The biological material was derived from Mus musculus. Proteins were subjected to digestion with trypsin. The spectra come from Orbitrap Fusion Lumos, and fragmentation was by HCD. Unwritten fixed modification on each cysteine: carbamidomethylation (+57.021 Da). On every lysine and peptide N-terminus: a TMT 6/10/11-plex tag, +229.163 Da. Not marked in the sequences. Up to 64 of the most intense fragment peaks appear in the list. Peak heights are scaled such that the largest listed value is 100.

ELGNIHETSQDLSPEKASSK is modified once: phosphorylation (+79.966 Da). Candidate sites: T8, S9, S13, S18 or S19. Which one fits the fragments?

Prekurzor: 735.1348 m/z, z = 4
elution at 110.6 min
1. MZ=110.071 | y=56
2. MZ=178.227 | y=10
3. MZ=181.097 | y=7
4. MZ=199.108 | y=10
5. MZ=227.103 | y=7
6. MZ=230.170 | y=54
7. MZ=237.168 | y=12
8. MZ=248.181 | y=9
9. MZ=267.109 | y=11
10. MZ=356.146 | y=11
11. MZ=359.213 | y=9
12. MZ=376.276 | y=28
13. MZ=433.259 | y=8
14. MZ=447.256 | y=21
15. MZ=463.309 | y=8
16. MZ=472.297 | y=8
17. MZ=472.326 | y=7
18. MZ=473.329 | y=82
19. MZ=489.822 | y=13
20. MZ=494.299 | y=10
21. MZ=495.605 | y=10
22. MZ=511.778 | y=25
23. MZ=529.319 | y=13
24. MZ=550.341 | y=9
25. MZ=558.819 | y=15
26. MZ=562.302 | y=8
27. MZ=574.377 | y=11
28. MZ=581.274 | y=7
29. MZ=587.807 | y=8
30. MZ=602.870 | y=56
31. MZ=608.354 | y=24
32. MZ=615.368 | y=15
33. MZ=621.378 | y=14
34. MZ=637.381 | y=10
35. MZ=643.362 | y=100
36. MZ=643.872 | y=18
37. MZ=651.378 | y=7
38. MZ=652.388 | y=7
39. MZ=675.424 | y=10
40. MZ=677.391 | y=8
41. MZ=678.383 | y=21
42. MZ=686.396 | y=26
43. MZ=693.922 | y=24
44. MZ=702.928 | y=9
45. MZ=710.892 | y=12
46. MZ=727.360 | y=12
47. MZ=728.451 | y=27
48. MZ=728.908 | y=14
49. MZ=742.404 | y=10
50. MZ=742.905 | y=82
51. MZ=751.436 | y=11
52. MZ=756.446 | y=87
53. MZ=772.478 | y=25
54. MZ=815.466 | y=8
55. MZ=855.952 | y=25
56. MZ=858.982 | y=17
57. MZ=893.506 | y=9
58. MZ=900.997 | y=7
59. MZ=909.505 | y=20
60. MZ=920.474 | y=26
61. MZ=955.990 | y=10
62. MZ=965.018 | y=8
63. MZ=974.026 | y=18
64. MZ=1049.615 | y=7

The site that agrees with y9+++ at 495.605, b11++ at 727.360 and y9++ at 742.905 is S13 and not S9. Take y9+++ at 495.605, b11++ at 727.360 and y9++ at 742.905: this evidence fits S13 and not T8. Supporting ion data: y5++ at 489.822, y7++ at 602.870 and y4 at 621.378. Fit: S13, not S18. The position is S13, as in ELGNIHETSQDLS(ph)PEKASSK.

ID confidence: 99%
Peak assignments:
110.071	imm H
199.108	internal-PE-CO
227.103	internal-PE
230.170	intact tag
267.109	internal-HE
359.213	b1
376.276	y1
447.256	b6++
463.309	y2
472.297	b2
489.822	y5++
495.605	y9+++
511.778	b7++
529.319	b3
550.341	y3
562.302	b8++
602.870	y7++
615.368	a4
621.378	y4
637.381	y8-H3PO4++
643.362	b4
693.922	y9-H3PO4++
727.360	b11++
728.451	a5
742.905	y9++
751.436	y10-H3PO4++
756.446	b5
815.466	y11-H3PO4++
858.982	y12-H3PO4++
893.506	b6
909.505	y13-H3PO4++
974.026	y14-H3PO4++